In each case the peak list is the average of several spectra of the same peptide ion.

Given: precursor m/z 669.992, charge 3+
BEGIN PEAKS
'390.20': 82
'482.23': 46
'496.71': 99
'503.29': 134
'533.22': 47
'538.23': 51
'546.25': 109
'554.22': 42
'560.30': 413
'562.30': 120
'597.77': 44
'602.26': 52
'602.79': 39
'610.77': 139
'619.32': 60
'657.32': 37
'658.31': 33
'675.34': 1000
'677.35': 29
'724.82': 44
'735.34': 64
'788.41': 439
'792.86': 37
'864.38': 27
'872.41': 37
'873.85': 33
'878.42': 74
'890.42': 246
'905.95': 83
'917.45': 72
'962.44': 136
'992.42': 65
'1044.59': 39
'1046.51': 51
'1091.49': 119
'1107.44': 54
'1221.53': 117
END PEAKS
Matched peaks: [(390.20, "y(3)"), (503.29, "y(4)"), (546.25, "b(10) 2+"), (560.30, "y(5)"), (562.30, "b(5)"), (610.77, "b(11) 2+"), (619.32, "b(6)"), (657.32, "y(6)-H2O"), (658.31, "y(6)-NH3"), (675.34, "y(6)"), (724.82, "b(13) 2+"), (788.41, "y(7)"), (890.42, "y(16) 2+"), (917.45, "y(8)"), (962.44, "b(9)"), (1046.51, "y(9)"), (1091.49, "b(10)")]
Suggested sequence: IDPVHGDLDEEIDGLQSR
ID confidence: 0.99
Modifications: none
Formula: C84H134N24O33
Theoretical neutral mass: 2006.9545 Da
Share of listed intensity explained: 75%
Backbone bonds with an ion: 10 of 17

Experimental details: The biological source of the sample is Zea mays. Fragmentation technique: CID.